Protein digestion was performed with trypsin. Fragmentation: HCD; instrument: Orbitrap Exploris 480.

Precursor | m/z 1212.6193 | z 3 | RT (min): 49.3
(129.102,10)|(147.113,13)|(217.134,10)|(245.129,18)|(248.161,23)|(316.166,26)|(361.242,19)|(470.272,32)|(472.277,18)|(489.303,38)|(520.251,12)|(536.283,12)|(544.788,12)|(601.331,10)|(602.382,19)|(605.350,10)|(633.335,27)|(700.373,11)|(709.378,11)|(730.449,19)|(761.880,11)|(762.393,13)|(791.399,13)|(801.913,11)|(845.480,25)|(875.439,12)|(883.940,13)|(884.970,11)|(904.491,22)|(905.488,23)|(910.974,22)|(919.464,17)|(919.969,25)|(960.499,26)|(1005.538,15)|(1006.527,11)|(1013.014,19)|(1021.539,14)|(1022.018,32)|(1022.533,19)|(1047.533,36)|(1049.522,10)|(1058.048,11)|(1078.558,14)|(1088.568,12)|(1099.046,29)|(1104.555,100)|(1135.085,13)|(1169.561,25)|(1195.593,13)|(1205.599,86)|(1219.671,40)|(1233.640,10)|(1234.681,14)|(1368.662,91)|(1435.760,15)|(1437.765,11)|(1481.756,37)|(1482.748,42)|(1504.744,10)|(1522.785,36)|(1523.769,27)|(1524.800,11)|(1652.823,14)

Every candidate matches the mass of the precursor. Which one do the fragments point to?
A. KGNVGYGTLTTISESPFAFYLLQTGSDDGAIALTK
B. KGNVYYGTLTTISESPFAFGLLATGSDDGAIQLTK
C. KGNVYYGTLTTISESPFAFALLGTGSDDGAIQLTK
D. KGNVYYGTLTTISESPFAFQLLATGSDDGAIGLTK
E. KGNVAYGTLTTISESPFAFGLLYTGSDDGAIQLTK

Pick E, KGNVAYGTLTTISESPFAFGLLYTGSDDGAIQLTK. Series b and y, matched ions: 4 for A, 11 for B, 11 for C, 5 for D and 24 for E.

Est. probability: 99%
Ions assigned:
y1 147.113
y2 248.161
y3 361.242
y4 489.303
y5 602.382
y7 730.449
y8 845.480
y9 960.499
y10 1047.533
y11 1104.555
y12 1205.599
y13 1368.662
y14 1481.756
b5 470.272
b6 633.335
b8 791.399
b9 904.491
b10 1005.538
b12 1219.671
b14 1435.760
b15 1522.785
b15++ 761.880
b17++ 883.940
b18++ 919.464
y1-H2O 129.102
y4-NH3 472.277
b11-H2O 1088.568
b11-H2O++ 544.788
b12-H2O++ 601.331
b14-H2O++ 709.378
b15-H2O 1504.744
b16-NH3++ 801.913
b17-NH3++ 875.439
b20-NH3++ 1013.014
internal PF-CO 217.134
internal PF 245.129
internal PFA 316.166
b9 iso1 905.488
b18++ iso1 919.969
y14 iso1 1482.748